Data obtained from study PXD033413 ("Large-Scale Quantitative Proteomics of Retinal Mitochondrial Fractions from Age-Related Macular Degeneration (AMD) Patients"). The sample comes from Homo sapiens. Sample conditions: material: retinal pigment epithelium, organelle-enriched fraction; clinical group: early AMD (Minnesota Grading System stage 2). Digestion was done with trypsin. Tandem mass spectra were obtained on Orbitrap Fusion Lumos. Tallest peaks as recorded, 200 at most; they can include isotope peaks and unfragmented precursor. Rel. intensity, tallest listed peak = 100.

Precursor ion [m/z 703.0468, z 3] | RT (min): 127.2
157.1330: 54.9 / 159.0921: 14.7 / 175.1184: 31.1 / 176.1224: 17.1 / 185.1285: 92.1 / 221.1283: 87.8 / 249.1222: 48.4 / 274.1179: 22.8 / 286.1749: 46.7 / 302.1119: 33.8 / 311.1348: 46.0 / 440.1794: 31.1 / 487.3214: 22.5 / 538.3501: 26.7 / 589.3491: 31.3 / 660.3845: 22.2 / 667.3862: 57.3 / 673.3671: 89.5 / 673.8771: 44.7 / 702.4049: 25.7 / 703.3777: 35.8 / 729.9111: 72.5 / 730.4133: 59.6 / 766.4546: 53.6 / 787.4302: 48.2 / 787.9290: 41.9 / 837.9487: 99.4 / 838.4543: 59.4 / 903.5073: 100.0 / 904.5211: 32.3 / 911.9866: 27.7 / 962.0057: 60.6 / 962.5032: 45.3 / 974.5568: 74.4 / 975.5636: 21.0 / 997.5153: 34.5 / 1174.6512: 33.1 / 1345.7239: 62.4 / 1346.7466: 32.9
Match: IATFTDIGNSLAHVEHLLR, probability 99%
Modifications: none | Chemical formula: C94H151N27O28 | Explained intensity: 76% | Bond coverage: 14 of 18 | Protein match: Guanine nucleotide exchange factor DBS (MCF2L, O15068) | Residues: 374-392 | Precursor neutral mass: 2106.119 Da
Peak labels: 903.5073: y7, 837.9487: y15 2+, 185.1285: b2, 673.3671: y12 2+, 221.1283: int. TF-CO, 974.5568: y8, 729.9111: y13 2+, 1345.7239: y12, 962.0057: y17 2+, 730.4133: y13 2+ 13C, 838.4543: y15 2+ 13C, 667.3862: y5, 157.1330: a2, 766.4546: y6, 249.1222: int. TF, 787.4302: y14 2+, 286.1749: b3, 962.5032: y17 2+ 13C, 787.9290: y14 2+ 13C, 997.5153: y18 2+, 1174.6512: y10, 175.1184: y1, 538.3501: y4, 975.5636: y8 13C